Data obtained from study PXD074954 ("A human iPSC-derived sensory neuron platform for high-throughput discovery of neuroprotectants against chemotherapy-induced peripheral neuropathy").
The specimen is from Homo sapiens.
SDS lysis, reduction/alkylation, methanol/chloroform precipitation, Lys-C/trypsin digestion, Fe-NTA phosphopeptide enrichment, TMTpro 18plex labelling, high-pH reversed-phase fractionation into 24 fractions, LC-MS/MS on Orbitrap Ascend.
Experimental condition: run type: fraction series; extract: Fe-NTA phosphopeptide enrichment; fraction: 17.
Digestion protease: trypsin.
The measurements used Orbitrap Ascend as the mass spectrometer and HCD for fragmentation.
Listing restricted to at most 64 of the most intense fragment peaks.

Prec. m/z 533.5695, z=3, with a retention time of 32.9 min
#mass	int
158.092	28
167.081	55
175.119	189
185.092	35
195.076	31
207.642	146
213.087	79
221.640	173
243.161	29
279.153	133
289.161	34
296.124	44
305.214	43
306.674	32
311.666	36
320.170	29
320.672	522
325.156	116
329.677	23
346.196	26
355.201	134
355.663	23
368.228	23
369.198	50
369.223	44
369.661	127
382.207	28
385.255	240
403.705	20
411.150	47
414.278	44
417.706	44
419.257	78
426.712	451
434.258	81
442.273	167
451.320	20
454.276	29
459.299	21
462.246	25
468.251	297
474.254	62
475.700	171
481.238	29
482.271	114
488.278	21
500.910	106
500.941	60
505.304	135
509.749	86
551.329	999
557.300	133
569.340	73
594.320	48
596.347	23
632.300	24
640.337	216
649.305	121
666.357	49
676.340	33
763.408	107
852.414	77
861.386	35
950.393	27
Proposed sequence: [+304.2071]-HDT[+79.9663]PDPS[+79.9663]PLR
Confidence: 99%
Modifications: a TMTpro tag on the N-terminus, phosphorylation on T3 and phosphorylation on S7
Precursor mass error: +0.2 ppm
Share of listed intensity explained: 69%
Bond coverage: 6 of 9
Protein: BUD13 homolog (BUD13, Q9BRD0)
Residues: 157-166
Organism: Homo sapiens
Measured neutral mass: 1597.687 Da
Assigned peaks:
158.09  y1-NH3
175.12  y1
185.09  internal PD-CO
213.09  internal PD
221.64  b1²⁺
279.15  b2²⁺
305.21  cleaved tag
320.67  b3-H3PO4²⁺
325.16  y5²⁺
368.23  y3-NH3
369.20  b4-H3PO4²⁺
369.66  b3²⁺
382.21  y7-H3PO4²⁺
385.26  y3
414.28  a1
426.71  b5-H3PO4²⁺
442.27  b1
454.28  y4-H3PO4
475.70  b5²⁺
500.91  precursor-H3PO4³⁺
551.33  y5-H3PO4
557.30  b2
640.34  b3-H3PO4
649.31  y5
666.36  y6-H3PO4
763.41  y7-H3PO4
852.41  b5-H3PO4
861.39  y7
950.39  b5